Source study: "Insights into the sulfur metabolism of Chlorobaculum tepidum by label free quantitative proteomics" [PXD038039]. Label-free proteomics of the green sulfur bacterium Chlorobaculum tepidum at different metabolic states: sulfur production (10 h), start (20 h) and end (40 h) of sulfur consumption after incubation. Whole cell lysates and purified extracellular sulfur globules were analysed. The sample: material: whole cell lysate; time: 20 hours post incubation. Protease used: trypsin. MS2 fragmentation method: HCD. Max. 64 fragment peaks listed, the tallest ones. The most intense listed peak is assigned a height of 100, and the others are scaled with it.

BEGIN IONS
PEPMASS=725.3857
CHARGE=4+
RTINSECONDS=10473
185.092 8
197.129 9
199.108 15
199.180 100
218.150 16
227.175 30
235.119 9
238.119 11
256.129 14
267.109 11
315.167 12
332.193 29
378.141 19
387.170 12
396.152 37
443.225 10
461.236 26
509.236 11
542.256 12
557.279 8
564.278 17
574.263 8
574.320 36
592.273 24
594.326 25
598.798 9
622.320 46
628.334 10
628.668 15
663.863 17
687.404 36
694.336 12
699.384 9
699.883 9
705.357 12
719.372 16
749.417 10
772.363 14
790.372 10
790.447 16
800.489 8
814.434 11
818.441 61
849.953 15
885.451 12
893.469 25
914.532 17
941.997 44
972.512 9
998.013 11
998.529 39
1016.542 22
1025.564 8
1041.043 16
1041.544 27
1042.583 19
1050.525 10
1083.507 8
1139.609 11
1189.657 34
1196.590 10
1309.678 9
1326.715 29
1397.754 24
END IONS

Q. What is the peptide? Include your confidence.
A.
#1 LIEEHPVPTPSAMVAHFQNILLENAK | 99%

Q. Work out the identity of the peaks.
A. 185.092 int PS | 197.129 int PV | 199.108 int PT | 199.180 a2 | 218.150 y2 | 227.175 b2 | 235.119 int HP | 238.119 int PSA-H2O | 256.129 int PSA | 267.109 int EH | 315.167 y3-NH3 | 332.193 y3 | 378.141 int EEH-H2O | 387.170 int PSAM | 396.152 int EEH | 443.225 y4-H2O | 461.236 y4 | 509.236 int IEEH | 557.279 int PSAMVA | 574.320 y5 | 594.326 a5 | 622.320 b5 | 628.334 y17+++ | 628.668 y17+++ isotope | 663.863 y11++ | 687.404 y6 | 699.384 y12++ | 699.883 y12++ isotope | 719.372 b6 | 790.447 a7 | 800.489 y7 | 814.434 y14++ | 818.441 b7 | 849.953 y15++ | 893.469 y16++ | 914.532 y8 | 941.997 y17++ | 998.529 b9-H2O | 1016.542 b9 | 1025.564 y9-NH3 | 1041.043 y19++ | 1041.544 y19++ isotope | 1042.583 y9 | 1189.657 y10 | 1326.715 y11 | 1397.754 y12

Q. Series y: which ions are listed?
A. y2, y3, y4, y5, y6, y7, y8, y9, y10, y11, y12, y14, y15, y16, y17 and y19.

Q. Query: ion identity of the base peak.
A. m/z 199.180 corresponds to a2, i.e. the first 2 residues (LI), charge 1+, minus CO.

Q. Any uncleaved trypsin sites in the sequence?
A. No site was missed.